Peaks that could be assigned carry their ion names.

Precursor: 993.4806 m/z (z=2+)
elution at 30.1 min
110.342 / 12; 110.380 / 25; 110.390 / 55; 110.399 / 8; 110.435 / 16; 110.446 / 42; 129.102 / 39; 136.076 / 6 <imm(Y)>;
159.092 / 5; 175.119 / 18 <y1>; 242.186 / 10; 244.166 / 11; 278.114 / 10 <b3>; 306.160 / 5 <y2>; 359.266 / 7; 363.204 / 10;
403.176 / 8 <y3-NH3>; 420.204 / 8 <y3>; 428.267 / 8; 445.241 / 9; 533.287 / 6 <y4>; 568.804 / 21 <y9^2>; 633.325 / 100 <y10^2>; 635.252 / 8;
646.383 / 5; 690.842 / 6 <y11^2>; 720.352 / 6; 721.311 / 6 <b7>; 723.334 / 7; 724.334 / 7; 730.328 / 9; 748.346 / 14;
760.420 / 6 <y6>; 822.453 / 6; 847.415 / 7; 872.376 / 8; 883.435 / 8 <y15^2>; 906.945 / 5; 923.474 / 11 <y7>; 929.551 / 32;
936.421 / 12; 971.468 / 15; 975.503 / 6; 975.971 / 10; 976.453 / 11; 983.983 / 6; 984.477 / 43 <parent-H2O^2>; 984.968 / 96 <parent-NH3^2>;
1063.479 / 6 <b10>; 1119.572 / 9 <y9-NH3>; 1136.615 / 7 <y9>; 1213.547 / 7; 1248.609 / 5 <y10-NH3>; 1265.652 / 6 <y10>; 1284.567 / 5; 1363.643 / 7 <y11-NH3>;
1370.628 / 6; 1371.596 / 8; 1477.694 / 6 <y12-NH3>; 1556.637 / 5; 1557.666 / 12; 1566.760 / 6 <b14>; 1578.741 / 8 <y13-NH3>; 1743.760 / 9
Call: YGGITNDEGRYNLLNMR
Confidence: confident, 99%
Monoisotopic mass: 1984.9425 Da
Precursor error: +2.1 ppm
Share of listed intensity explained: 46%
Bonds covered: 11 of 16
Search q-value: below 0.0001
Precursor neutral mass: 1984.947 Da
Order taken from the database: Y1-G2, I4-N6, G9-R10, N12-L13

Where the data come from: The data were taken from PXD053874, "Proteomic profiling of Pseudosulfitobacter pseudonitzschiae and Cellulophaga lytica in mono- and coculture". The study's record names Cellulophaga lytica and Pseudosulfitobacter pseudonitzschiae. Conditions of this sample: material: cells from agar colonies; medium: RMAR agar (1.2% agar). For digestion, trypsin was used. Acquisition: HCD on Orbitrap Exploris 480.